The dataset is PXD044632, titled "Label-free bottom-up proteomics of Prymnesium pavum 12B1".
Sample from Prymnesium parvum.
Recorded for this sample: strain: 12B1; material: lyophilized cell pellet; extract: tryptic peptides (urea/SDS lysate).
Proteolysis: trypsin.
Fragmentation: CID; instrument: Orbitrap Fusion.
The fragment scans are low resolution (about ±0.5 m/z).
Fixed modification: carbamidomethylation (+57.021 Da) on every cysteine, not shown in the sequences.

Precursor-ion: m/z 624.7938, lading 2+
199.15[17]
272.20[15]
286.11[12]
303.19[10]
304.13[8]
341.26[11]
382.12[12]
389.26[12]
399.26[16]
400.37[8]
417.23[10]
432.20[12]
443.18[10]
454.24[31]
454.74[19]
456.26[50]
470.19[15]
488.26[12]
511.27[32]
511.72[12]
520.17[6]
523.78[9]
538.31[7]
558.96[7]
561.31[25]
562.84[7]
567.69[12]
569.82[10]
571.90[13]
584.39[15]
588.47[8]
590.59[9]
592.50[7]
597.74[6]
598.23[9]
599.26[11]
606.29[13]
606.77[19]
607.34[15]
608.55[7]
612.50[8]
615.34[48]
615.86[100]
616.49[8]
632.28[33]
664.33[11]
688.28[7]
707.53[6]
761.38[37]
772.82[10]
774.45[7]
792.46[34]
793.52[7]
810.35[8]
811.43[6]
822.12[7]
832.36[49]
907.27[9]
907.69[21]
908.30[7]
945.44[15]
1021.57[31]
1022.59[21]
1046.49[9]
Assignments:
m/z 286.11: b3-H2O or y2-NH3
m/z 303.19: y2
m/z 304.13: b3
m/z 389.26: a4
m/z 399.26: b4-H2O
m/z 417.23: b4
m/z 432.20: y3
m/z 470.19: b5-H2O
m/z 488.26: b5
m/z 523.78: y9++
m/z 561.31: y4
m/z 599.26: b6-H2O
m/z 615.86: p-H2O++
m/z 632.28: y5
m/z 688.28: b7
m/z 761.38: y6
m/z 832.36: y7
m/z 945.44: y8
m/z 1046.49: y9
First choice: MATIAEAEEQR
Confidence: secure
Also possible: -
Modified residues: none
Theoretical neutral mass: 1247.5816 Da
Error: -6.8 ppm
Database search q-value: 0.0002
Organism: Prymnesium parvum